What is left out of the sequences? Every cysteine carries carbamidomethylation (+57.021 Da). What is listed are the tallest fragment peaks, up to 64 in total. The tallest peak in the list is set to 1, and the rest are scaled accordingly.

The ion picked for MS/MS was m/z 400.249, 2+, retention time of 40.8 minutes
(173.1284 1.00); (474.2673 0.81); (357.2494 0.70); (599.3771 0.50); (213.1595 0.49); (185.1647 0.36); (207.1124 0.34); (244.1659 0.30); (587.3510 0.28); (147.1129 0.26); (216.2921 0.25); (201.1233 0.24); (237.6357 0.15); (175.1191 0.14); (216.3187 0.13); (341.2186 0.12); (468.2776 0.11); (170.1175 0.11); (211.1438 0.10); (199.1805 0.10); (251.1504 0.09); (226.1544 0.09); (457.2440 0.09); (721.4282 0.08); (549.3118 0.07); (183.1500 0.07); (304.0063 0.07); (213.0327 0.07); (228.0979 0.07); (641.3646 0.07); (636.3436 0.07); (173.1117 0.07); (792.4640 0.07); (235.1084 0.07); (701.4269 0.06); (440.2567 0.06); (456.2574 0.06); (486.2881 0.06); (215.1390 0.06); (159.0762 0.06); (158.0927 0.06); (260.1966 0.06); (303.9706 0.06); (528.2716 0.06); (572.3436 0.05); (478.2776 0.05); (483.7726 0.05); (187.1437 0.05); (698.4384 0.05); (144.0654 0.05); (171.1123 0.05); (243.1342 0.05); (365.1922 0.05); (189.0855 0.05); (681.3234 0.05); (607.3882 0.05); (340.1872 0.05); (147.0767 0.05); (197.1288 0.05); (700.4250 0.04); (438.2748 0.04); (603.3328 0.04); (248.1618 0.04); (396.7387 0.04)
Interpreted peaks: 147.11: y1 | 173.13: a2 | 201.12: b2 | 260.20: y2 | 340.19: int. IEP | 357.25: y3 | 468.28: y4-H2O | 486.29: y4 | 599.38: y5 | 698.44: y6
Likeliest peptide: TVIEPLK
Estimated probability: 99%
Not ruled out: none
Mods: none
Chemical formula: C37H66N8O11
Theoretical neutral mass: 798.4851 Da
Bonds covered: 6 of 6
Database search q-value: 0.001

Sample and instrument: The sample under study is from Bos taurus. Recorded for this sample: material: testes parenchyma. Digestion enzyme: trypsin. The mass spectrometer used was Q Exactive, with HCD as the fragmentation method.